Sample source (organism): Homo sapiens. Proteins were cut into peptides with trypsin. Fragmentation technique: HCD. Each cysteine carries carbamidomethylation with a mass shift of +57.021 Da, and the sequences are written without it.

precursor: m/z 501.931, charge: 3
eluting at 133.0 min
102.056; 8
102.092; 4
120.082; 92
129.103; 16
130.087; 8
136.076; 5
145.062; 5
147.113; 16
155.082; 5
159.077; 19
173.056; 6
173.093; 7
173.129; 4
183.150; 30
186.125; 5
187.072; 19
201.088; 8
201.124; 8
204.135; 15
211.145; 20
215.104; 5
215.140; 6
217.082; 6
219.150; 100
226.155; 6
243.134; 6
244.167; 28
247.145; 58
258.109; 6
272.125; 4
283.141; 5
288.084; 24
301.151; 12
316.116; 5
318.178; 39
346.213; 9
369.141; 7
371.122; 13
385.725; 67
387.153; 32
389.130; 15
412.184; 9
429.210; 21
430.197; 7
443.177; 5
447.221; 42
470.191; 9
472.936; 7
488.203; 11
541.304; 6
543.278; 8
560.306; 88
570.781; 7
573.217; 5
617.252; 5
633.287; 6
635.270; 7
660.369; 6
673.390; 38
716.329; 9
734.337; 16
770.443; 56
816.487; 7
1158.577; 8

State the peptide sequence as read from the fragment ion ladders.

For the precursor at m/z 501.931 in charge state 3+, the neutral mass is 1502.771 Da.

The y ions, taken from the C-terminus, build up from water plus a proton (19.018):
y1 147.113: +128.095 = K
y2 204.135: +57.022 = G
y3 318.178: +114.043 = N
y4 447.221: +129.043 = E
y5 560.306: +113.085 = L/I
y6 673.390: +113.084 = L/I
y7 770.443: +97.053 = P
y ion 1158.577: +388.134 = a gap, left open
What remains between the final y ion and the whole peptide (MH+)? 345.20 = a gap, left open

Starting from a proton (1.007), the b series reads from the N-terminus:
b2 247.145: +246.138 = a gap that could be F + V
b3 346.213: +99.068 = V
b ion 633.287: +287.074 = a gap, left open
b ion 734.337: +101.050 = T

Partial sequence: {246.138}V{287.074}TPLLENGK. Read L as L or I.

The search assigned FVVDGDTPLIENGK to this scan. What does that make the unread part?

FV weighs 246.137, for the gap of 246.138.
DGD weighs 287.075, for the gap of 287.074.
Peptide mass: 1502.762 Da (calculated).

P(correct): 99%
Fragment ions:
219.150 → a2
120.082 → imm. F
560.306 → y5
385.725 → y7^2
247.145 → b2
770.443 → y7
447.221 → y4
318.178 → y3
673.390 → y6
387.153 → internal VDGD
183.150 → internal PL-CO
288.084 → internal DGD
429.210 → y4-H2O
211.145 → internal PL
734.337 → b7
129.103 → y1-H2O
147.113 → y1
204.135 → y2
389.130 → internal DGDT
301.151 → y3-NH3
346.213 → b3
716.329 → b7-H2O
543.278 → y5-NH3
130.087 → y1-NH3
1158.577 → y11
102.056 → imm. E
430.197 → y4-NH3
570.781 → y11-H2O^2
243.134 → internal IE
217.082 → internal DT
173.056 → internal DG
215.140 → internal IE-CO
633.287 → b6
215.104 → internal VD
186.125 → y2-H2O
145.062 → internal DG-CO
272.125 → internal VDG